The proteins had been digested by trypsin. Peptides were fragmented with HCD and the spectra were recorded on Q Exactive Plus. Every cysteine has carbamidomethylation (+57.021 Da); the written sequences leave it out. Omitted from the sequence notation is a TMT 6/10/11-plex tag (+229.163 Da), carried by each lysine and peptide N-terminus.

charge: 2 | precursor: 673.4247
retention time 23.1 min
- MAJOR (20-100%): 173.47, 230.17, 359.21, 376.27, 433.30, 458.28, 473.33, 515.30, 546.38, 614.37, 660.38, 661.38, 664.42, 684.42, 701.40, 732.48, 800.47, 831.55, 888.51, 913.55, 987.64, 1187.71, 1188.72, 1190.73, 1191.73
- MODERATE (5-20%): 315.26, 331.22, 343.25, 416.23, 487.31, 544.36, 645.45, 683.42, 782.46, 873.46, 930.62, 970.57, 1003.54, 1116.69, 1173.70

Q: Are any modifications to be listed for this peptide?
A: None to report.

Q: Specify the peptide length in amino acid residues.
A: Its length is 9 residues.

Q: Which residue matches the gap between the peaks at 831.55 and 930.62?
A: Here the gap is 99.07, a match for valine (V) with its residue mass of 99.07.

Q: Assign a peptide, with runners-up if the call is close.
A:
- EGVVSVLGK (0.99)

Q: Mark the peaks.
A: y1 (376.27); y2 (433.30); y3 (546.38); y4 (645.45); y5 (732.48); y6 (831.55); y7 (930.62); y8 (987.64); b1 (359.21); b2 (416.23); b3 (515.30); b4 (614.37); b5 (701.40); b6 (800.47); b7 (913.55); b8 (970.57); b6-H2O (782.46); a1 (331.22); a3 (487.31); parent-H2O²⁺ (664.42); whole tag (230.17)

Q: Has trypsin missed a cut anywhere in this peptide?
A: It has none.

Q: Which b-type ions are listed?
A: b1, b2, b3, b4, b5, b6, b7 and b8.